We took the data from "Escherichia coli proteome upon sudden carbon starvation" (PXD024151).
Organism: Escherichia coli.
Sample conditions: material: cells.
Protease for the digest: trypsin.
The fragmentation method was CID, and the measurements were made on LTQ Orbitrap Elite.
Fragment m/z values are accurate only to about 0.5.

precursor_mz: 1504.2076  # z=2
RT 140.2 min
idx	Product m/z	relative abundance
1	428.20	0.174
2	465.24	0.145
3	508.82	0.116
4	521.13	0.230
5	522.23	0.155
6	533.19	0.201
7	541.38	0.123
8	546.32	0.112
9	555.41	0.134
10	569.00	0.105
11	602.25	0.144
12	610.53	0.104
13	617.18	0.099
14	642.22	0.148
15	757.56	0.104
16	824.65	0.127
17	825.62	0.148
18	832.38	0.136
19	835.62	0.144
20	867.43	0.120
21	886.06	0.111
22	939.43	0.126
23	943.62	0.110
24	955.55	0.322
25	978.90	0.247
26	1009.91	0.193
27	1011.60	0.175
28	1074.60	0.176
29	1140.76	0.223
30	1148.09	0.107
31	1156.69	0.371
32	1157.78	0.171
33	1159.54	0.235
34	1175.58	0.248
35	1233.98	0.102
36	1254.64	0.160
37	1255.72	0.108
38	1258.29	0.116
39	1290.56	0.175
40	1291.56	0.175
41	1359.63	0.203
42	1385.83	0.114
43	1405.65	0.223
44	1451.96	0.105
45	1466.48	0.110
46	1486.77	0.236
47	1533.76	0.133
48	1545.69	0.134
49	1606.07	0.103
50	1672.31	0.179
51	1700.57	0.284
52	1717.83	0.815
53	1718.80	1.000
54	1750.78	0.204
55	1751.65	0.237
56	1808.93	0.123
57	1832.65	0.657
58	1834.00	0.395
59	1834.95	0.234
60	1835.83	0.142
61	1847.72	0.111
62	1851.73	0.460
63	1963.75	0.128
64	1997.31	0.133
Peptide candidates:
#1 AAENLQSLQGYDPSEFTFANGVFC(+57.02)DVK (high)
Mods: carbamidomethylation on C24 | Calculated monoisotopic mass: 3006.3706 Da | Precursor mass error: +10.0 ppm | Explained intensity: 47% | Source protein: Uncharacterized protein YcgJ (ycgJ, P76001) | Residues: 63-89 | Measured neutral mass: 3006.401 Da | Residues the ladder does not order: A1-Q9, G10-Y11, P13-S14, E15-F16, F18-F23, C24-K27
Fragment assignments: 521.13 y4, 1156.69 y10, 1533.76 y13 +EFT, 1717.83 y15 +PS, 1832.65 y16 +D, 955.55 b9, 1175.58 b11 +GY, 1290.56 b12 +D, 1750.78 b16, 1851.73 b17 +T, 1834.00 b17-H2O, 1359.63 a13 or y24-H2O²⁺, 1157.78 y10+i, 1291.56 b12+i, 1718.80 y15+i, 1751.65 b16+i, 1834.95 b17-H2O+i